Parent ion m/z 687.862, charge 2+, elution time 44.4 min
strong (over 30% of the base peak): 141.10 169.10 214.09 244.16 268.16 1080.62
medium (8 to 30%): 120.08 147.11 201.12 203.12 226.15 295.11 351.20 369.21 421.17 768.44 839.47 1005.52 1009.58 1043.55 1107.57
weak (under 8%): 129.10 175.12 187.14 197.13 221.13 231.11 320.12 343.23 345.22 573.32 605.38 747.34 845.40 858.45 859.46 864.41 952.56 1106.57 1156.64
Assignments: 175.12 y1 +R, 345.22 y3 +GL, 605.38 y5 +FL, 768.44 y6 +Y, 839.47 y7 +A, 952.56 y8 +L, 1009.58 y9 +G, 1080.62 y10 +A, 295.11 b2 +FM[Oxidation], 231.11 b2-CH4SO, 120.08 imm F
Interpretation: FM[Oxidation]AGLAYFLGLR
Confidence: confident
Chemical formula: C66H99N15O15S
Explained intensity: 30%
Bonds covered: 8 of 11
From protein: Phenylacetate--CoA ligase (Fjoh_1075, A5FL16)
Residues: 136-147
Order taken from the database: F1-M2, F8-L9, G10-L11

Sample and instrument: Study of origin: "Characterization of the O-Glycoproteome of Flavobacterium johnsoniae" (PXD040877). Sample species: Flavobacterium johnsoniae UW101. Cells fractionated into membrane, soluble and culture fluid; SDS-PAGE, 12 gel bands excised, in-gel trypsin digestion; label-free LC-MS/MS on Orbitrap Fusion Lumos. Sample details: strain: UW101; material: soluble fraction; extract: SDS-PAGE gel bands, trypsin digest. The proteins underwent trypsin digestion. MS/MS acquired on Orbitrap Fusion Lumos.